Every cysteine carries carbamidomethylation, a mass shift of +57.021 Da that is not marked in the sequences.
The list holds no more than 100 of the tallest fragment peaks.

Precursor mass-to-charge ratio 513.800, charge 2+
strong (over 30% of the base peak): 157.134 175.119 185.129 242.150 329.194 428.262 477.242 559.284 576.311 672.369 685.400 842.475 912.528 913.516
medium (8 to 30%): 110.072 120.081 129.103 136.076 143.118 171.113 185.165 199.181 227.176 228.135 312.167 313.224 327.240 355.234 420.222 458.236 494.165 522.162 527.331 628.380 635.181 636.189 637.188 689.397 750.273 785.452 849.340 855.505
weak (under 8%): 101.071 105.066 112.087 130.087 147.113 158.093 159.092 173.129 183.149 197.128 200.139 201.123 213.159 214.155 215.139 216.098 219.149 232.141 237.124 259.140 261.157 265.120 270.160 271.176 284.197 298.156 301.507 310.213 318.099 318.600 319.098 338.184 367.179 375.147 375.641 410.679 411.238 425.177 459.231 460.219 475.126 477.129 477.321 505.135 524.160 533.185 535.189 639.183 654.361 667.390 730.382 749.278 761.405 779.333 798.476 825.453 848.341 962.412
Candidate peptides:
* IAGLLTEPGR (firm)
Calculated monoisotopic mass: 1025.5869 Da | Bond coverage: 9 of 9 | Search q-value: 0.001 | Species: Gallus gallus | Observed mass: 1025.585 Da | Termini: one end was not made by the enzyme | Order not fixed by the main ion series: none
Fragment annotation:
112.087	immonium R-NH3
157.134	a2
158.093	y1-NH3
175.119	y1
185.129	b2
214.155	a3
232.141	y2
242.150	b3
284.197	internal GLL
312.167	y3-NH3
327.240	a4
329.194	y3
355.234	b4
458.236	y4
559.284	y5
654.361	y6-H2O
672.369	y6
785.452	y7
825.453	y8-NH3
842.475	y8
913.516	y9

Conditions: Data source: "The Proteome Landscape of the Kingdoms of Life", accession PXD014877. The sample: organism: Gallus gallus; fraction: high-pH fraction 7. The digest was prepared with trypsin. MS instrument: Q Exactive | fragmentation: HCD.